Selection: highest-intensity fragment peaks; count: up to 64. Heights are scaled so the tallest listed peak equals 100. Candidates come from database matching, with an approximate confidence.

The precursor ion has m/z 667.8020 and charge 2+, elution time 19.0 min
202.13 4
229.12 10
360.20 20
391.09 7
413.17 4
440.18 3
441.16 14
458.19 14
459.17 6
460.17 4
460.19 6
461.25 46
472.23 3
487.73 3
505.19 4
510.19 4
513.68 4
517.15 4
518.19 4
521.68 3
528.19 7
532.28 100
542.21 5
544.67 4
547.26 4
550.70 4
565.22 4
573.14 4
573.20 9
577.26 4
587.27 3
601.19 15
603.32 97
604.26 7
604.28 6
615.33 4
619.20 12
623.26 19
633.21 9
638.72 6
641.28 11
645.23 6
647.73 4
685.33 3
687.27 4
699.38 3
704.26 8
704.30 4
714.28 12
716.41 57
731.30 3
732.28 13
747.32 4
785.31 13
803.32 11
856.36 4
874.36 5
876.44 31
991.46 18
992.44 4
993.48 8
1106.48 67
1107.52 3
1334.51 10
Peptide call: EVDDC(cam)LAATGQR, probability 0.99
Modifications: carbamidomethylation on C5
Precursor error: -2.8 ppm
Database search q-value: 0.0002
Source protein: N-formimino-L-glutamate deiminase (CCNA_01012, A0A0H3C6Y1)
Position in protein: 247-258
Order not fixed by the main ion series: E1-V2, G10-R12
Ion assignments: b2 = 229.12; y3 = 360.20; int DDC(cam) = 391.09; b4-H2O = 441.16; b4 = 459.17; y4 = 461.25; y5 = 532.28; b5-H2O = 601.19; y6 = 603.32; b5 = 619.20; y7-NH3 = 699.38; b6-H2O = 714.28; y7 = 716.41; b6 = 732.28; b7-H2O = 785.31; b7 = 803.32; b8-H2O = 856.36; b8 = 874.36; y8 = 876.44; y9 = 991.46; y10 = 1106.48

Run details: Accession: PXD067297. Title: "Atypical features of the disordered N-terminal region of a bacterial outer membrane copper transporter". Biological source: Caulobacter vibrioides NA1000. The sample: strain: NA1000; medium: PYE. Protease: trypsin. Acquisition was done on timsTOF Pro.